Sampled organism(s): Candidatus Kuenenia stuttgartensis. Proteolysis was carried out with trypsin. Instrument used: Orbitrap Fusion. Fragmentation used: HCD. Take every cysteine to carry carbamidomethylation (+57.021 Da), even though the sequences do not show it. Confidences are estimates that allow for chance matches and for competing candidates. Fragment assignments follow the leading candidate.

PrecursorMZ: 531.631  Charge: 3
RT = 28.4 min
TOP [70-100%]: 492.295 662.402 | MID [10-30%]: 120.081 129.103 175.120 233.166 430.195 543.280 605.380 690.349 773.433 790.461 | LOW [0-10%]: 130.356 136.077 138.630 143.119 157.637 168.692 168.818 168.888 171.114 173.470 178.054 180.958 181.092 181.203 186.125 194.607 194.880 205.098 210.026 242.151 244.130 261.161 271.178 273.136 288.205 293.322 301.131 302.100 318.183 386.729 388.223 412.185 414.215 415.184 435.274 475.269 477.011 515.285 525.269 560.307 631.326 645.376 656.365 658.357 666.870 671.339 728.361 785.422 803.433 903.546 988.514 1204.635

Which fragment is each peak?
120.081 = Imm-F, 143.119 = internal GI-CO, 171.114 = internal GI, 175.120 = y1, 186.125 = b3-H2O 2+, 205.098 = internal GF, 233.166 = a2, 242.151 = internal LQ, 244.130 = b4-NH3 2+, 261.161 = b2, 271.178 = y2-NH3, 288.205 = y2, 302.100 = internal DGE, 318.183 = internal IGF, 415.184 = internal DGEL, 430.195 = internal KDGE, 435.274 = y3, 475.269 = y4-NH3, 492.295 = y4, 605.380 = y5, 645.376 = y6-NH3, 658.357 = y12-NH3 2+, 662.402 = y6, 666.870 = y12 2+, 690.349 = b6, 773.433 = y7-NH3, 785.422 = b7-H2O, 790.461 = y7, 803.433 = b7, 903.546 = y8, 988.514 = b9, 1204.635 = y11

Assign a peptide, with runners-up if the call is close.
FIKDGELQGIGFIR (near certain, 99%)

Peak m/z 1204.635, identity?
mz=1204.635; ion=y11; description=the last 11 residues (DGELQGIGFIR), charge 1+